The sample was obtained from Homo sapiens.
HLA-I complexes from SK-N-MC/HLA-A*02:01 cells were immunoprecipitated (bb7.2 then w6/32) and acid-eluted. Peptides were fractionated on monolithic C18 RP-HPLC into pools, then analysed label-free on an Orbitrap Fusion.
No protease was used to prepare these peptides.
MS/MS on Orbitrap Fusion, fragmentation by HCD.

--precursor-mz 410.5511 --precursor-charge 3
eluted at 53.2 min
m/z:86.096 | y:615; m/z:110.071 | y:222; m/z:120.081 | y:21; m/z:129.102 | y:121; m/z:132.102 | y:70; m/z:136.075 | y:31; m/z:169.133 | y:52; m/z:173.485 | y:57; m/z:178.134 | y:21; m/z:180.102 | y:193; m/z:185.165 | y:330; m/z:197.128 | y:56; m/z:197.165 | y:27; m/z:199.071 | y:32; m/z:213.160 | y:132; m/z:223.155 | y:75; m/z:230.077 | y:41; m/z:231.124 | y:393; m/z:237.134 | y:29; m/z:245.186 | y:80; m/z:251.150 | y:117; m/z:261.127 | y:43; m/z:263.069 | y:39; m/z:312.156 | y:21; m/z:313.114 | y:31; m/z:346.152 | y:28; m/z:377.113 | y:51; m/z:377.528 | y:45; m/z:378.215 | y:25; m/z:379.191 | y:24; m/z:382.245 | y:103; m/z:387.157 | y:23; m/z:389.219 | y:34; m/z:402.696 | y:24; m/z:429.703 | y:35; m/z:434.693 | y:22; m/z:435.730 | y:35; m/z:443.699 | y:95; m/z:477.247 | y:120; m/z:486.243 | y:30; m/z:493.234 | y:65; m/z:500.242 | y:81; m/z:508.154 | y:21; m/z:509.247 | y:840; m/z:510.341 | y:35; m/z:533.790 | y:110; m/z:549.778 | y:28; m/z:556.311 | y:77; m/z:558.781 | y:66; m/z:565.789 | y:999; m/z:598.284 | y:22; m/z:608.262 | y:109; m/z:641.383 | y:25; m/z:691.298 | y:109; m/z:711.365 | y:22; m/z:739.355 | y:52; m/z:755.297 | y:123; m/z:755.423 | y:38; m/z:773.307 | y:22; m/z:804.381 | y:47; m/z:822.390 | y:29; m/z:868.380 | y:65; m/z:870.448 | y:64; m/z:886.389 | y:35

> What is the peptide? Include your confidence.
VLM(ox)DNMKHLL (very strong)

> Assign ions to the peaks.
y1 132.102, y2 245.186, y3 382.245, y4 510.341, y5 641.383, y6 755.423, y6^2+ 378.215, y7 870.448, y7^2+ 435.730, y8^2+ 509.247, y9^2+ 565.789, y9^3+ 377.528, b2 213.160, b8^2+ 493.234, b9^2+ 549.778, y8-CH4SO^2+ 477.247, y8-H2O^2+ 500.242, y9-CH4SO^2+ 533.790, a2 185.165, prec-CH4SO^3+ 389.219, int(HL-CO) 223.155, int(DN) 230.077, int(HL) 251.150, int(LM(ox)) 261.127, int(M(ox)D) 263.069, int(M(ox)DN) 377.113, int(M(ox)DNM) 508.154, imm. L/I 86.096, imm. H 110.071